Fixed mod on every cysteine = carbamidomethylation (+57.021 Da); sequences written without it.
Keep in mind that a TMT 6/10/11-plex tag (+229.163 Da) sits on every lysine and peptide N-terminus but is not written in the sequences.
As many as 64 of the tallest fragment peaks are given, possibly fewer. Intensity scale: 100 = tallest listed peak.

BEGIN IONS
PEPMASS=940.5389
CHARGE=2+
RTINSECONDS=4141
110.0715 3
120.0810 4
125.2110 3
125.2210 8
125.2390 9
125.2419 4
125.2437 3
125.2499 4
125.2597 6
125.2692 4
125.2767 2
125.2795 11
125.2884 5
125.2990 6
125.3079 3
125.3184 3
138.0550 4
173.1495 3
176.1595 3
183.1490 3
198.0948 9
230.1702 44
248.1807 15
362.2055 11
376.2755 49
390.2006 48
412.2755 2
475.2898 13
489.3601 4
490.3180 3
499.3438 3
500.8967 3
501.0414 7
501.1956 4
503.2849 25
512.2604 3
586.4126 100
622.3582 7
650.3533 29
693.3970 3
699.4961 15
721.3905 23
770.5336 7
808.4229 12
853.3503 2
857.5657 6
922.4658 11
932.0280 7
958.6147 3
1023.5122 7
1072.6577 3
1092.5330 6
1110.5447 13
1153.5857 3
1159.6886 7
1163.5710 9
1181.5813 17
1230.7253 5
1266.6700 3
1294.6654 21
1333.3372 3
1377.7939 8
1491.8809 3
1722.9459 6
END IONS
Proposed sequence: CIFASNTSALPIK (0.99)
Calculated monoisotopic mass: 1879.0643 Da; Bonds covered: 12 of 12; Organism: Gadus morhua; Neutral mass: 1879.063 Da; Cleavage: one end was not made by the enzyme
Matched peaks: 376.2755 -> y1, 489.3601 -> y2, 586.4126 -> y3, 699.4961 -> y4, 770.5336 -> y5, 857.5657 -> y6, 958.6147 -> y7, 1072.6577 -> y8, 1159.6886 -> y9, 1230.7253 -> y10, 1377.7939 -> y11, 390.2006 -> b1, 503.2849 -> b2, 650.3533 -> b3, 721.3905 -> b4, 808.4229 -> b5, 922.4658 -> b6, 1023.5122 -> b7, 1110.5447 -> b8, 1181.5813 -> b9, 1294.6654 -> b10, 1092.5330 -> b8-18, 1163.5710 -> b9-18, 362.2055 -> a1, 475.2898 -> a2, 622.3582 -> a3, 693.3970 -> a4, 1153.5857 -> a9, 1266.6700 -> a10, 932.0280 -> p-17(2+), 120.0810 -> F immonium, 230.1702 -> cleaved tag

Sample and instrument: Sample source (organism): Gadus morhua. Liver lysed in urea, trypsin digested, TMT 10-plex labelled, high-pH reversed-phase fractionated into 8 fractions, 2-hour nano-LC gradient, Q Exactive HF. Sample conditions: material: liver. The enzyme used for digestion was trypsin. Spectra were acquired by HCD fragmentation.